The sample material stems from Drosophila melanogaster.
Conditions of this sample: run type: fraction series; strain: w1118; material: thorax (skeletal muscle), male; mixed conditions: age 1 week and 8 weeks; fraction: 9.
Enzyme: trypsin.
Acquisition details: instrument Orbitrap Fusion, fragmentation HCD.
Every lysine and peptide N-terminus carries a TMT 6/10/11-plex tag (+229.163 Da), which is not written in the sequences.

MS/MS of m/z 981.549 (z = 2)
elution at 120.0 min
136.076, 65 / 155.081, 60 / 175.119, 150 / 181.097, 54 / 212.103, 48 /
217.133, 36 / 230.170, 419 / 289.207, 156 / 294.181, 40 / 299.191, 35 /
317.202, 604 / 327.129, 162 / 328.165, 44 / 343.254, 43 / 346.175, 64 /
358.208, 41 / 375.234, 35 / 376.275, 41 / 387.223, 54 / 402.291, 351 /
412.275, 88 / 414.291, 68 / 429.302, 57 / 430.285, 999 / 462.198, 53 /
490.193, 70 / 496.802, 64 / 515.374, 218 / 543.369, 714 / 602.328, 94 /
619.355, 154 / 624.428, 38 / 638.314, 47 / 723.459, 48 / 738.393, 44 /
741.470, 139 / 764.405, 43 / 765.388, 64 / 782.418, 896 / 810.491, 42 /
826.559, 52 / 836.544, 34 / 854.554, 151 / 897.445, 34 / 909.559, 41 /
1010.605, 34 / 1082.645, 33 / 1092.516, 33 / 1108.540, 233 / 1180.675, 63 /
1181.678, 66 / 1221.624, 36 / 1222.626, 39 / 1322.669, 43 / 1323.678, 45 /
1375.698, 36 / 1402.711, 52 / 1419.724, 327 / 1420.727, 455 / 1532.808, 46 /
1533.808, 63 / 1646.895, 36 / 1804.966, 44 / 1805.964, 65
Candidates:
1. SLLPTLPNDYPFTVR (high, 99%)
PTMs: only the fixed ones
Elemental formula: C89[13C]4H145N20[15N]O25
Protein: polyribonucleotide nucleotidyltransferase (PNPase, Q5U1D1)
Position in protein: 455-469
Neutral mass: 1961.083 Da
Stretches of unproven order: P7-N8, P11-F12, T13-V14
Peak annotations: 175.119: y_1, 375.234: y_3, 619.355: y_5, 782.418: y_6, 897.445: y_7, 1108.540: y_9, 1221.624: y_10, 1322.669: y_11, 1419.724: y_12, 1532.808: y_13, 317.202: b_1, 430.285: b_2, 543.369: b_3, 741.470: b_5, 854.554: b_6, 1180.675: b_9, 358.208: y_3-NH3, 602.328: y_5-NH3, 764.405: y_6-H2O, 765.388: y_6-NH3, 412.275: b_2-H2O, 723.459: b_5-H2O, 836.544: b_6-H2O, 289.207: a_1, 402.291: a_2, 515.374: a_3, 826.559: a_6, 212.103: int PN, 327.129: int PND, 328.165: int PFT-H2O, 346.175: int PFT, 490.193: int PNDY, 638.314: int PTLPND, 136.076: Imm-Y, 230.170: intact tag, 1181.678: b_9 M+1, 1222.626: y_10 M+1, 1323.678: y_11 M+1, 1420.727: y_12 M+1, 1533.808: y_13 M+1